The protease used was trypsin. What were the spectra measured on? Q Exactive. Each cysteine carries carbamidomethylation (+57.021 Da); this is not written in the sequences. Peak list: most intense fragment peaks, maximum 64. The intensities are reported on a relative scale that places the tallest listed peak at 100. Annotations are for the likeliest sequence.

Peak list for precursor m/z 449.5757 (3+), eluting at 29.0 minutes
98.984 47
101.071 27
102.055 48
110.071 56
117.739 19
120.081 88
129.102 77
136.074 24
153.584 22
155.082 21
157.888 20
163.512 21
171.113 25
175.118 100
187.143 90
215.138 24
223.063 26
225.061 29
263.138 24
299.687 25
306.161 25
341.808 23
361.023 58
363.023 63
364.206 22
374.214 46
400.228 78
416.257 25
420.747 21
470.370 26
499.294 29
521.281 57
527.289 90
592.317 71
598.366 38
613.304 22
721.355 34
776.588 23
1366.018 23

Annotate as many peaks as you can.
y1	175.118
y3	374.214
y4	521.281
y5	592.317
y6	721.355
b4	527.289
a4	499.294
immonium Q	101.071
immonium E	102.055
immonium F	120.081

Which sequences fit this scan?
IREQVEAFQAR
Match probability: 99%
Also possible: n/a

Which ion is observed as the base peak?
The ion y1 gives the peak at m/z 175.118; it corresponds to the last residue (R), charge 1+.

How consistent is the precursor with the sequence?
The calculated value is m/z 449.5774, and the resulting error is -3.7 ppm.

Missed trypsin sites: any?
1 (after R2).

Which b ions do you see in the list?
b4.